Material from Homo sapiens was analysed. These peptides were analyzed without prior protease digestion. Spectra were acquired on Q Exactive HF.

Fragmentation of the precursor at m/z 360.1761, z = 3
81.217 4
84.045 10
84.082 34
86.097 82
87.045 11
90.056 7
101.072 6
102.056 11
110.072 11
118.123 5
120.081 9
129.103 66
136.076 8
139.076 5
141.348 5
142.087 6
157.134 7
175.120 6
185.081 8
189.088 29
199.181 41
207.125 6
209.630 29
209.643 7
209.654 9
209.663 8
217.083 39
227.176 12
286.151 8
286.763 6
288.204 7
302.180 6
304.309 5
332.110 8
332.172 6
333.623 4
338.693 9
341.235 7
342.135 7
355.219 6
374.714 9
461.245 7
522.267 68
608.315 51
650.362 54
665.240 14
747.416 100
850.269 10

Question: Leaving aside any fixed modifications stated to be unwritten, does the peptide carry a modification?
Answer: Modifications to report: none.

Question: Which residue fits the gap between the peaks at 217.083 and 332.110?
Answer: With a residue mass of 115.027, aspartate (D) matches the gap of 115.027.

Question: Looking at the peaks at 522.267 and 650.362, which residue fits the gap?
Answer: That is a gap of 128.095, so it matches lysine (K) (residue mass 128.095).

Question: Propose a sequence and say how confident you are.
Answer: SEDPKFREA [secure, 98%]

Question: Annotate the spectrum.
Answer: 747.416 = y6; 522.267 = y4; 650.362 = y5; 217.083 = b2; 84.082 = imm(K-NH3); 189.088 = a2; 102.056 = imm(E); 84.045 = imm(E-H2O); 120.081 = imm(F); 332.110 = b3; 90.056 = y1

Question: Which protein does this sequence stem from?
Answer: Vinculin (VCL, P18206), residues 774 to 782.

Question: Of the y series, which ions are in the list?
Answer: y1, y4, y5 and y6.

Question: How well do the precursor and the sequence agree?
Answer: The error is -2.4 ppm relative to the theoretical m/z of 360.1770.

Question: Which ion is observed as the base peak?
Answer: m/z 747.416 corresponds to y6, i.e. the last 6 residues (PKFREA), charge 1+.